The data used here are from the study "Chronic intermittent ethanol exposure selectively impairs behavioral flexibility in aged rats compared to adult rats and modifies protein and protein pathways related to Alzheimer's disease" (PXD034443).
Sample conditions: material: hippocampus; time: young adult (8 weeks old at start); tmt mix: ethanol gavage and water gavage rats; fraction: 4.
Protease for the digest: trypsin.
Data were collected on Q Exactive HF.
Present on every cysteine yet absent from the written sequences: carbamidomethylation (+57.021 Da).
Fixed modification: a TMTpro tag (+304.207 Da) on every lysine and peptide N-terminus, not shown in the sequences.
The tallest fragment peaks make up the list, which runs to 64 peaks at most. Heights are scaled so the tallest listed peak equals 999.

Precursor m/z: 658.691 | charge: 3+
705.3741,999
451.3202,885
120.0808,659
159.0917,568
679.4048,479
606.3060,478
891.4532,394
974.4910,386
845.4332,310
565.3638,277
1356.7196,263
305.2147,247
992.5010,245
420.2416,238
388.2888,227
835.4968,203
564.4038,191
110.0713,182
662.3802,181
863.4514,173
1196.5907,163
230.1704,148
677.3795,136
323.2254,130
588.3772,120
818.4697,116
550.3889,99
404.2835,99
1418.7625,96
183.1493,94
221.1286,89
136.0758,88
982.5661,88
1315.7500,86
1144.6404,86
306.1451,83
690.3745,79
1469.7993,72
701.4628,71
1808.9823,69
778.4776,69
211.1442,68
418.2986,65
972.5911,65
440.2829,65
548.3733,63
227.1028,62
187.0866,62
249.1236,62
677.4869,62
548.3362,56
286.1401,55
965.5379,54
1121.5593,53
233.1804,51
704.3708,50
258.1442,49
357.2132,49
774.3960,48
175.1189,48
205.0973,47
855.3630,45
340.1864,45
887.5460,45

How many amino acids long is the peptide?
It contains 12 residues.

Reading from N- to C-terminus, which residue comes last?
K = lysine.

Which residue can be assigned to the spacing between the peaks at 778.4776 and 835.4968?
The step is 57.0192; glycine (G) has residue mass 57.0215 and matches it.

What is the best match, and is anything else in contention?
N[Deamidated]GEVWTFGVNNK
How sure: near certain, 99%

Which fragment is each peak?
{"705.3741": "b4", "451.3202": "y1", "120.0808": "Imm-F", "159.0917": "Imm-W", "679.4048": "y3", "606.3060": "b3", "891.4532": "b5", "974.4910": "b6-18", "565.3638": "y2", "305.2147": "tag ion", "992.5010": "b6", "420.2416": "b1", "835.4968": "y5", "662.3802": "y3-17", "1196.5907": "b8", "677.3795": "a4", "818.4697": "y5-17", "221.1286": "TF-28 internal", "982.5661": "y6", "306.1451": "TFG internal", "778.4776": "y4", "249.1236": "TF internal", "548.3362": "y2-17", "286.1401": "GEV internal", "965.5379": "y6-17", "1121.5593": "b7-18", "205.0973": "FG internal"}

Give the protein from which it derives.
RCR-type E3 ubiquitin transferase (Mycbp2, A0A8I6A2N3), residues 815 to 826; number of other genes with the same peptide: 1.

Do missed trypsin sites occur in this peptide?
Zero.